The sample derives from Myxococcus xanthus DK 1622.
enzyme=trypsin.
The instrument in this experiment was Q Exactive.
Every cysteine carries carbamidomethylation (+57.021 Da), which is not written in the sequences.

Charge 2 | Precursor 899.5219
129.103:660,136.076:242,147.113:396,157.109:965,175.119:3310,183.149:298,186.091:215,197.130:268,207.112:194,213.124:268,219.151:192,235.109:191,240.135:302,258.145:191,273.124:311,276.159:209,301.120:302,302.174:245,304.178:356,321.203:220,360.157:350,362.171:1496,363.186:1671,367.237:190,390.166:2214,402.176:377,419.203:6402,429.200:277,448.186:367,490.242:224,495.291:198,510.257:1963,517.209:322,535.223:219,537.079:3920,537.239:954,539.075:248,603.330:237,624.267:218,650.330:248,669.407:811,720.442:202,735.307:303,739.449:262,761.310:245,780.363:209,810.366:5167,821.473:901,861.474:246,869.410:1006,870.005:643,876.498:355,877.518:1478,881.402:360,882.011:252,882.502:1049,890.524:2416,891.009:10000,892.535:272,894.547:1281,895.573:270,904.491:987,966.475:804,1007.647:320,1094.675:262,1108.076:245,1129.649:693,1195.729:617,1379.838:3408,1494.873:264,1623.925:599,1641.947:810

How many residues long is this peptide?
Residues: 16.

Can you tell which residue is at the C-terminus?
Arginine (R)

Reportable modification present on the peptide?
Modifications to report: none.

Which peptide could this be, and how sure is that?
RFDALTSLPKPIQGVR 99%

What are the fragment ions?
ion	m/z
y1-H2O	157.109
y1	175.119
internal LTS	302.174
b2	304.178
b3-NH3	402.176
b3	419.203
b4	490.242
internal PIQGV	495.291
b5	603.330
y6	669.407
y15^2+	821.473
a8	876.498
y8-NH3	877.518
precursor-H2O^2+	890.524
precursor-NH3^2+	891.009
y8	894.547
b8	904.491
y9	1007.647
y10	1094.675
b10	1129.649
y11	1195.729
y13	1379.838
y14	1494.873
b15	1623.925
y15	1641.947

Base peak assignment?
The peak at m/z 891.009 belongs to precursor-NH3^2+, i.e. the whole peptide after loss of ammonia.

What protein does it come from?
Lipoprotein (MXAN_7332, Q1CVX8), residues 166 to 181.

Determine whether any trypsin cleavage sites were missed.
Total missed: 1 (after R1).

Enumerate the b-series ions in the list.
b2, b3, b4, b5, b8, b10 and b15.